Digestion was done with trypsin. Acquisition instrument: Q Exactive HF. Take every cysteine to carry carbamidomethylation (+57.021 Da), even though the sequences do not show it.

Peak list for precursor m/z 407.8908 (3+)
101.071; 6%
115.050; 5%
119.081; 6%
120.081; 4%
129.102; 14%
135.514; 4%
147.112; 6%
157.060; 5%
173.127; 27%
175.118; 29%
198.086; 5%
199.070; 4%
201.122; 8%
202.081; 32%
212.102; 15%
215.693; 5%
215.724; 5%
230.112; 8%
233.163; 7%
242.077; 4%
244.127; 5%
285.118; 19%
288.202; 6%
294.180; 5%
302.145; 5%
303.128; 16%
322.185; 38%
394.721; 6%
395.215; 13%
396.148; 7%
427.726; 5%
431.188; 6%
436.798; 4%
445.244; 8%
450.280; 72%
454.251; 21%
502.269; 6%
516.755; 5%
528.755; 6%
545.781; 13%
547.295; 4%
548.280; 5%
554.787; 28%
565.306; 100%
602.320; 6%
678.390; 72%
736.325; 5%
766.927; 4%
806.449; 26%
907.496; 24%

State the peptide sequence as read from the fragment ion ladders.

The precursor at m/z 407.8908, charge 3+, has a neutral mass of 1220.651 Da.

From the C-terminus, the y series, with water plus one proton (19.018) as its origin:
y1 175.118: +156.100 = R
y2 322.185: +147.067 = F
y3 450.280: +128.095 = K
y4 565.306: +115.026 = a gap consistent with D
y5 678.390: +113.084 = L/I
y6 806.449: +128.059 = Q
y7 907.496: +101.047 = T
End of the y ladder to MH+: 314.16 = a mass that would fit K + W

Together the steps give <gap 314.16>TQL<gap 115.026>KFR, with each open stretch written as its mass. L = Leu or Ile.

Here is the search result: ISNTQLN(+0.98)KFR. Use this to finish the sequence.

314.16: ISN, 314.159 by calculation
115.026: N(+0.98), 115.027 by calculation
Peptide mass: 1220.651 Da (calculated).

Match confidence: very strong
Fragment ions: 175.118 -> y1 | 322.185 -> y2 | 450.280 -> y3 | 565.306 -> y4 | 678.390 -> y5 | 806.449 -> y6 | 907.496 -> y7 | 454.251 -> y7(2+) | 554.787 -> y9(2+) | 201.122 -> b2 | 547.295 -> y4-H2O | 548.280 -> y4-NH3 | 395.215 -> y6-NH3(2+) | 445.244 -> y7-H2O(2+) | 502.269 -> y8-H2O(2+) | 545.781 -> y9-H2O(2+) | 173.127 -> a2 | 202.081 -> internal-SN | 212.102 -> internal-TQ-H2O | 230.112 -> internal-TQ | 244.127 -> internal-N(+0.98)K | 285.118 -> internal-SNT-H2O | 303.128 -> internal-SNT | 431.188 -> internal-SNTQ | 101.071 -> Imm-Q | 120.081 -> Imm-F